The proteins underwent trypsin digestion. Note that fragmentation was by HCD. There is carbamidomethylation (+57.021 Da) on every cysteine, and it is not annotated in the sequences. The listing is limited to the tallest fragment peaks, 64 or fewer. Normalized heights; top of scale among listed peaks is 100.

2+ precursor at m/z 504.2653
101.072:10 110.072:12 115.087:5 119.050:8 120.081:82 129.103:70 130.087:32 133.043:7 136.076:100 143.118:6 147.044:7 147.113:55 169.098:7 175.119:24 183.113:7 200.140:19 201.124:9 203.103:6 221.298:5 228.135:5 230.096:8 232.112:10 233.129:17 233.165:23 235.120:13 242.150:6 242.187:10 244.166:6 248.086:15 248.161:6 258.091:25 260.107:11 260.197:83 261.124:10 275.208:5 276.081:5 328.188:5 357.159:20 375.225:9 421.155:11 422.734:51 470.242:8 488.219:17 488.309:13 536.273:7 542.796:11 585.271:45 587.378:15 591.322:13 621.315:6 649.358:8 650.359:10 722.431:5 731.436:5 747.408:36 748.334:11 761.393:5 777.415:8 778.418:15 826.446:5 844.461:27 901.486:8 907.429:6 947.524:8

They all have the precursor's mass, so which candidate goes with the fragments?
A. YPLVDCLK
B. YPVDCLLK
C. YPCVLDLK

C
Matching the b and y ions to the spectrum gives 7 for A, 7 for B and 11 for C.

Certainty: 0.99
Ion assignments: imm(Y) at 136.076 | y2+ at 260.197 | y1-H2O+ at 129.103 | y1+ at 147.113 | y7++ at 422.734 | int. PCVLD at 585.271 | y6+ at 747.408 | y1-NH3+ at 130.087 | y7+ at 844.461 | int. PC at 258.091 | int. PCV at 357.159 | int. CVLD at 488.219 | a2+ at 233.129 | y5+ at 587.378 | y4+ at 488.309 | b3+ at 421.155 | b6+ at 748.334 | int. CV at 260.107 | int. CV-CO at 232.112 | y2-H2O+ at 242.187 | b2+ at 261.124 | y3+ at 375.225 | int. PCVL at 470.242 | int. PC-CO at 230.096 | imm(C(cam)) at 133.043 | y7-H2O+ at 826.446 | int. VLD at 328.188